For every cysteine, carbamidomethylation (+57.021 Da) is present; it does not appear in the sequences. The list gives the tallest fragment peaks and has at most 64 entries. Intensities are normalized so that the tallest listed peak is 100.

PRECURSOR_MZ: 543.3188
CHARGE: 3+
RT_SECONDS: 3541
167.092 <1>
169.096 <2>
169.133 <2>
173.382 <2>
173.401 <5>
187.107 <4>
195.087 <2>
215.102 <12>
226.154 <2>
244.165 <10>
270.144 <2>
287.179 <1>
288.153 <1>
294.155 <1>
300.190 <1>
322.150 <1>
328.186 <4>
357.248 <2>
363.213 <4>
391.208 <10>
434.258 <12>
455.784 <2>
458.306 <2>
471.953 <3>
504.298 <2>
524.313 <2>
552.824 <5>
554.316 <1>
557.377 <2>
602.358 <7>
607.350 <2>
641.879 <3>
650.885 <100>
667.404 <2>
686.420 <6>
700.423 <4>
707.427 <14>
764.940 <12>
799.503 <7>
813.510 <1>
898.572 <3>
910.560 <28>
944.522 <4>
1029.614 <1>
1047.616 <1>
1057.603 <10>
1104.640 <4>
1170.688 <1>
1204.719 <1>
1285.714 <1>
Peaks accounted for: 244.165 -> y2, 357.248 -> y3, 300.190 -> y5++, 700.423 -> y6, 813.510 -> y7, 910.560 -> y8, 455.784 -> y8++, 1047.616 -> y9, 1104.640 -> y10, 552.824 -> y10++, 602.358 -> y11++, 650.885 -> y12++, 434.258 -> y12+++, 707.427 -> y13++, 471.953 -> y13+++, 764.940 -> y14++, 215.102 -> b2, 328.186 -> b3, 524.313 -> b5, 226.154 -> y2-H2O, 1029.614 -> y9-H2O, 641.879 -> y12-H2O++, 187.107 -> a2, 167.092 -> internal-GH-CO, 195.087 -> internal-GH, 294.155 -> internal-VGH, 391.208 -> internal-PVGH, 554.316 -> internal-PITIE, 667.404 -> internal-PITIEL
Call: VDIPVGHPITIELPK, probability 99%
Formula: C76H126N18O21
Theoretical neutral mass: 1626.9345 Da
Cleavages seen: 12 of 14
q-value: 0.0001
Source protein: histidine kinase (tcrY, A0A0D8FYA4)
Protein's organism: Ferrimicrobium acidiphilum

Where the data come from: The sample was obtained from Ferrimicrobium acidiphilum DSM 19497. Sample conditions: run type: fraction series; strain: DSM 19497; material: cells; fraction: basic reverse phase fraction 12. Protease used: trypsin. Mass spectrometer Orbitrap Fusion, fragmentation HCD.